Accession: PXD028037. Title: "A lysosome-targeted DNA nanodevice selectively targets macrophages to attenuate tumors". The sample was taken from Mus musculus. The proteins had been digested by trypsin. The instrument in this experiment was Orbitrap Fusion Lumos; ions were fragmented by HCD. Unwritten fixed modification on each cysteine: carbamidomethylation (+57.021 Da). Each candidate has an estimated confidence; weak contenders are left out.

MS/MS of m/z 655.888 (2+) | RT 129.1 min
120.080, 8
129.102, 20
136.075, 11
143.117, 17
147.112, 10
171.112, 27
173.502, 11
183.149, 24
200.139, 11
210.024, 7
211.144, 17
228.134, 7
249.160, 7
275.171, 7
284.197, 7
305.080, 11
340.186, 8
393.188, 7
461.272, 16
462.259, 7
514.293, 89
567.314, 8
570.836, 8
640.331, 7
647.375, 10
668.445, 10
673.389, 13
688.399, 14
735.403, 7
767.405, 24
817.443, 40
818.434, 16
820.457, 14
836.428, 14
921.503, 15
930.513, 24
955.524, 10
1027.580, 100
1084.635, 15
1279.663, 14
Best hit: GIIPLENLSVQK, firm
Modified residues: none | Theoretical neutral mass: 1309.7606 Da | Matched intensity: 64% | Bond coverage: 7 of 11 | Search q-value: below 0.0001
Peak labels: [(129.102, "y_1-H2O+"), (143.117, "a_2+"), (147.112, "y_1+"), (171.112, "b_2+"), (183.149, "IP-CO internal"), (200.139, "NL-CO internal"), (211.144, "IP internal"), (228.134, "NL internal"), (275.171, "y_2+"), (284.197, "b_3+"), (340.186, "PLE internal"), (461.272, "y_4+"), (514.293, "y_9++"), (567.314, "PLENL internal"), (570.836, "y_10++"), (647.375, "parent-NH3++"), (688.399, "y_6+"), (817.443, "y_7+"), (1027.580, "y_9+")]